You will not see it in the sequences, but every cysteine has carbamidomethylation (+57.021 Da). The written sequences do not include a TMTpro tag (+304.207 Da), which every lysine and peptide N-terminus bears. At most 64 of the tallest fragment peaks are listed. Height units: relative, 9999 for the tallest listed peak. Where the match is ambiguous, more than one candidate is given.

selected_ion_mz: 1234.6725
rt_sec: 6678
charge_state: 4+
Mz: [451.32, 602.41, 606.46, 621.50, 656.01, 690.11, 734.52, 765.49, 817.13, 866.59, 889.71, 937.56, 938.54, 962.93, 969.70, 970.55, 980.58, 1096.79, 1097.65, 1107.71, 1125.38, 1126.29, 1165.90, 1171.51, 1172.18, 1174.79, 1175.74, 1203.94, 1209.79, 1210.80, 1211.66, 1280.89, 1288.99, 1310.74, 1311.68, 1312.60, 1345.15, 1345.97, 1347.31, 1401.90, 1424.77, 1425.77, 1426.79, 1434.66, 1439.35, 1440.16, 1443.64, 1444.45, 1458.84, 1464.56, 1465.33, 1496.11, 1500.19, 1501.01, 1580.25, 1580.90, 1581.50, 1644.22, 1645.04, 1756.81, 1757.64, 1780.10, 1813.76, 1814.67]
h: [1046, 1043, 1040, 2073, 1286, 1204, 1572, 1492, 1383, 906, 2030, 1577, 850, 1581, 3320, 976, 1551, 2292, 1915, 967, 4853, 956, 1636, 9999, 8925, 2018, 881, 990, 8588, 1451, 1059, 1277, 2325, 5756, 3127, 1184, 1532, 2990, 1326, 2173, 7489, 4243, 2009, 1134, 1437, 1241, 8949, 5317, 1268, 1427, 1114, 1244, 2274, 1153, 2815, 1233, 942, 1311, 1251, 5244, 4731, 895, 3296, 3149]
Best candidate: LALYTACGGVNPQQCLPVLLDVGTNNEELLRDPLYIGLK [very high]
Mods: only the fixed ones
Monoisotopic mass: 4934.6535 Da
Bonds covered: 19 of 38
Neutral mass: 4934.661 Da
What each peak is: y1 451.32, y3 621.50, y4 734.52, y7 1107.71, y9++ 690.11, y17++ 1125.38, y18++ 1174.79, y20++ 1288.99, y21++ 1345.15, y23++ 1443.64, y23+++ 962.93, y24++ 1500.19, y25++ 1580.25, y26++ 1644.22, y28++ 1756.81, y29++ 1813.76, y29+++ 1209.79, b3 602.41, b4 765.49, b5 866.59, b6 937.56, b10 1310.74, b11 1424.77, b14++ 889.71, b15++ 969.70, y28+++ or b19-H2O++ 1171.51, b6 iso1 938.54, b10 iso1 1311.68, b11 iso1 1425.77

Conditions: Organism of origin: Homo sapiens. Proteolysis: trypsin. Instrument and fragmentation method: Orbitrap Eclipse, CID. The fragment scans are low resolution (about ±0.5 m/z).